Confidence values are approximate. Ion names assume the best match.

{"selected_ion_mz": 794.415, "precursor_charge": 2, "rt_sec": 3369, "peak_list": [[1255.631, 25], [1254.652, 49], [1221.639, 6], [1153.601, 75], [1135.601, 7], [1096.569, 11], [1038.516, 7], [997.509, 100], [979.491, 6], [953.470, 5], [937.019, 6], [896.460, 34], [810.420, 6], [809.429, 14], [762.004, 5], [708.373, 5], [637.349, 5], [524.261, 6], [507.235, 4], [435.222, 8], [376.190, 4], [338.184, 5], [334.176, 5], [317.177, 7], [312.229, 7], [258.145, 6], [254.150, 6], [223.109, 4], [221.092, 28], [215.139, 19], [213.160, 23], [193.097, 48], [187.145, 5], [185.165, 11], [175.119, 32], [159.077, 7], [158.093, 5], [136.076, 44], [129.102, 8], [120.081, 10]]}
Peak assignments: 997.509 [y8]; 1153.601 [y10]; 1254.652 [y11]; 193.097 [a2]; 136.076 [imm(Y)]; 896.460 [y7]; 175.119 [y1]; 221.092 [b2]; 215.139 [int(IT)]; 809.429 [y6]; 1096.569 [y9]; 435.222 [b4]; 159.077 [int(TG)]; 1135.601 [y10-H2O]; 979.491 [y8-H2O]; 524.261 [y3]; 258.145 [int(TGV)]; 708.373 [y5]; 338.184 [y2]; 187.145 [int(IT-CO)]; 158.093 [y1-NH3]; 334.176 [b3]; 637.349 [y4]; 507.235 [y3-NH3]
Proposed sequence: GYITGVTSTALWYR
Assignment confidence: 99%
Formula: C74H110N18O21
Calculated monoisotopic mass: 1586.8093 Da
Intensity explained: 79%
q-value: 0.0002
Observed mass: 1586.815 Da

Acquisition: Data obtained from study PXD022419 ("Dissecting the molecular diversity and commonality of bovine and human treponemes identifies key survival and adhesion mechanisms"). Recorded for this sample: organism: Treponema pedis; material: cell pellet. Digestion was done with trypsin. Spectra from Q Exactive.